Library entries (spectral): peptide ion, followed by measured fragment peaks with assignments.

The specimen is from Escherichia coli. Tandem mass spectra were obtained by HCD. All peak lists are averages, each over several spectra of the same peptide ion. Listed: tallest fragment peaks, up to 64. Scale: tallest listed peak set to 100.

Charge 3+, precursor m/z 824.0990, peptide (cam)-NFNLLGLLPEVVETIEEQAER
170.083	65	?
172.074	6	b1
175.120	17	y1
186.077	4	?
187.146	5	?
188.093	100	?
199.109	12	internal-PE-CO
201.125	5	internal-EV-CO
204.088	10	?
210.077	9	?
218.068	27	?
227.105	46	internal-PE
229.121	6	internal-EV
236.079	5	?
246.098	4	?
274.120	3	?
284.198	4	internal-LLG
291.147	16	a2
298.178	7	?
304.165	8	y2
319.142	19	b2
326.174	35	internal-PEV
375.202	9	y3
387.145	4	?
398.244	3	internal-NLLG
405.152	13	?
416.160	13	b3-NH3
421.148	17	?
423.164	4	?
425.243	11	internal-PEVV
433.186	26	b3
439.256	3	internal-LPEV
503.262	12	y4
518.277	5	a4
529.245	5	b4-NH3
546.271	37	b4
554.286	8	internal-PEVVE
573.302	3	?
608.234	10	?
632.306	18	y5
637.321	3	?
642.329	5	b5-NH3
650.252	6	?
659.357	11	b5
699.356	16	b6-NH3
716.376	25	b6
761.349	39	y6
812.437	8	b7-NH3
829.463	19	b7
874.436	20	y7
942.544	7	b8
975.481	31	y8
1086.513	7	y9-H2O
1104.523	30	y9
1203.596	23	y10
1302.644	6	?
1303.676	5	?
1528.760	13	y13
How sure: 99%

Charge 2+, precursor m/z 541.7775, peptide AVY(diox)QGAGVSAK
84.045	9	immonium Q-NH3
84.081	31	immonium K-NH3
86.097	27	?
87.080	5	?
97.420	5	?
100.076	4	?
100.087	4	?
101.071	10	immonium Q
102.055	7	?
110.072	10	?
112.087	4	?
115.087	4	?
129.102	29	y1-H2O
130.086	8	y1-NH3
136.076	50	immonium Y
141.102	5	?
143.118	100	a2
144.066	4	?
147.113	15	y1
171.113	42	b2
175.119	16	?
181.097	10	?
183.113	12	?
186.124	4	?
196.144	5	?
201.123	16	y2-NH3
211.108	5	?
218.150	8	y2
229.118	9	?
240.098	4	?
257.161	5	?
258.109	4	?
271.140	4	?
272.159	8	?
275.102	6	?
285.156	4	internal-GAGV
288.203	6	?
289.161	7	?
292.128	12	?
304.162	5	?
305.182	14	y3
313.150	7	?
342.177	6	?
354.214	4	?
368.194	6	?
396.186	6	?
425.213	4	?
428.286	4	?
461.273	5	y5
474.266	7	?
496.288	5	?
513.321	10	?
524.283	15	?
532.299	4	?
576.318	14	?
589.331	25	y7
621.320	7	?
669.349	5	?
690.867	4	?
700.360	12	y8-NH3
717.388	10	y8
773.399	5	?
806.391	4	?
912.435	6	y9
How sure: 99%

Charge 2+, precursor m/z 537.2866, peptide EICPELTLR
76.022	9	?
84.045	16	immonium E-H2O
84.081	8	?
86.097	100	immonium L/I
101.071	11	?
102.055	22	a1
110.071	6	?
115.087	6	?
120.081	67	?
129.066	15	?
129.102	16	?
130.065	6	?
136.076	56	?
147.113	11	?
171.113	6	?
173.074	8	?
175.119	44	y1
197.128	37	?
199.071	7	?
199.107	16	?
201.123	35	?
216.140	7	?
217.081	7	?
217.100	7	?
225.123	13	b2-H2O
226.119	12	?
227.103	22	?
229.118	22	?
234.145	10	?
235.108	6	?
241.130	8	?
243.134	16	b2
258.156	9	?
288.203	11	y2
321.177	13	?
328.132	19	b3-H2O
330.112	8	internal-CPE
341.187	6	?
349.701	21	?
360.199	6	?
364.718	41	y6(2+)
389.251	19	y3
436.204	12	?
470.235	25	?
473.285	8	?
502.334	30	y4
516.311	7	?
550.335	11	?
551.228	18	?
583.322	14	?
584.318	6	?
631.376	27	y5
647.353	7	?
652.341	13	?
670.352	10	?
697.399	16	?
698.296	26	?
698.396	36	?
728.430	55	y6
771.393	12	?
784.434	23	?
799.395	36	?
811.385	8	?
831.440	55	y7
How sure: 99%